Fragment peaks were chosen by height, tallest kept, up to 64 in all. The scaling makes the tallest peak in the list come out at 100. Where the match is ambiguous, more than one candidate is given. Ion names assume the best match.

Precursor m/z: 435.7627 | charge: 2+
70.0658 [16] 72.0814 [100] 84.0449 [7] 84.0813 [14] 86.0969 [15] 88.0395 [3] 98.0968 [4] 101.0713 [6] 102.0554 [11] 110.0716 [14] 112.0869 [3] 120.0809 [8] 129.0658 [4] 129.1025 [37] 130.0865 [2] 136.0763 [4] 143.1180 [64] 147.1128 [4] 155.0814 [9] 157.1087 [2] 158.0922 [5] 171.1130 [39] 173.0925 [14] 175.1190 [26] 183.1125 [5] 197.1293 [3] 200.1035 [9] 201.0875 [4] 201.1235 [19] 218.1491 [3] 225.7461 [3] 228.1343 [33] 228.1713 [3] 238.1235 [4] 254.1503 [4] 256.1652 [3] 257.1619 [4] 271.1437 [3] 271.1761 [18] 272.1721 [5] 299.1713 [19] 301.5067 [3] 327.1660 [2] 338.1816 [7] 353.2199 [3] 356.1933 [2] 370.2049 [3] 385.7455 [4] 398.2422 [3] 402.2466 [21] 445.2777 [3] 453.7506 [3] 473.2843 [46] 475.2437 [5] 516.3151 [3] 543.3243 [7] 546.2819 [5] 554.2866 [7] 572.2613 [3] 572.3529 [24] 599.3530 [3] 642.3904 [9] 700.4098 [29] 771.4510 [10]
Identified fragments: y1 (175.1190); y4 (402.2466); y5 (473.2843); y6 (572.3529); y8 (700.4098); y9 (771.4510); b2 (171.1130); b3 (228.1343); b4 (299.1713); b5 (398.2422); y1-H2O (157.1087); y1-NH3 (158.0922); y2-NH3 (257.1619); a2 (143.1180); a4 (271.1761); internal AG-CO (101.0713); internal AG (129.0658); internal AGA (200.1035); Imm-V (72.0814); Imm-R-NH3 (112.0869)
Ranking: {"VAGAVAGAVR": "99%"}
Mods: none
Chemical formula: C37H67N13O11
Backbone bonds with an ion: 7 of 9
Protein match: NAD-dependent malic enzyme (OGH68_13455, A0ABY6I8T8)
Position in protein: 452-461
Organism: Streptomyces peucetius
Residues whose order the peaks leave open: G7-V9

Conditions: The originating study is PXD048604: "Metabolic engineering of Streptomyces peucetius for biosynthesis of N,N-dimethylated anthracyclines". The sample was sourced from Streptomyces peucetius subsp. caesius. Digestion was done with trypsin. Instrument and fragmentation method: Q Exactive HF, HCD.